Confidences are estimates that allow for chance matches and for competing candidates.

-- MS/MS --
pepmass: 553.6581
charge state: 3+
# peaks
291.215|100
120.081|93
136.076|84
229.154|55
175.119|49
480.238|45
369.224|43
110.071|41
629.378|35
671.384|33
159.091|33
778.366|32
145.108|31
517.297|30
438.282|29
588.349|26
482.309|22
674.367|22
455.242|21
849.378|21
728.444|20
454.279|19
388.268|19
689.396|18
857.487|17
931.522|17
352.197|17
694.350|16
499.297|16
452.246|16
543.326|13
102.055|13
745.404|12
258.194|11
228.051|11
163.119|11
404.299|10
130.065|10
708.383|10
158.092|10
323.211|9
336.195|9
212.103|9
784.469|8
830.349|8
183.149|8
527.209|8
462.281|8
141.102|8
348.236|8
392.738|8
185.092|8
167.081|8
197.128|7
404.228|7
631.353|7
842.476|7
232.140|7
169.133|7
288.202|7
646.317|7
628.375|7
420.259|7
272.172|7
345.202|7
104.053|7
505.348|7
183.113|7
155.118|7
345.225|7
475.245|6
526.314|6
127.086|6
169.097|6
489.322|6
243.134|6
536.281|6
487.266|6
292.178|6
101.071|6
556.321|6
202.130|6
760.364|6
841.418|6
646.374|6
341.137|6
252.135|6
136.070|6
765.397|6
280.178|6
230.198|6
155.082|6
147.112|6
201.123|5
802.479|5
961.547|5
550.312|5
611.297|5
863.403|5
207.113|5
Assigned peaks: y1 (175.119), y2 (272.172), y3 (369.224), y4 (482.309), y5 (629.378), y6 (728.444), y7 (857.487), y11^2 (628.375), b3 (404.228), b5 (588.349), b6 (689.396), b7 (802.479), b8 (931.522), y1-NH3 (158.092), y3-NH3 (352.197), b4-H2O (499.297), b6-H2O (671.384), b7-H2O (784.469), imm E (102.055), imm F (120.081), tag ion (145.108)
Leading candidate: [iTRAQ4plex]-TTGIATIEVFLPPR (confident, 99%)
Chemical formula: C74[13C]3H127N18[15N]O21
Calculated mass: 1657.9525 Da
Share of listed intensity explained: 32%
Bond coverage: 10 of 13
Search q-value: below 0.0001

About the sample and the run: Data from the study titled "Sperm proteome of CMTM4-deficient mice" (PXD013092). The biological source of the sample is Mus musculus. Protease for the digest: trypsin. Which instrument? Q Exactive.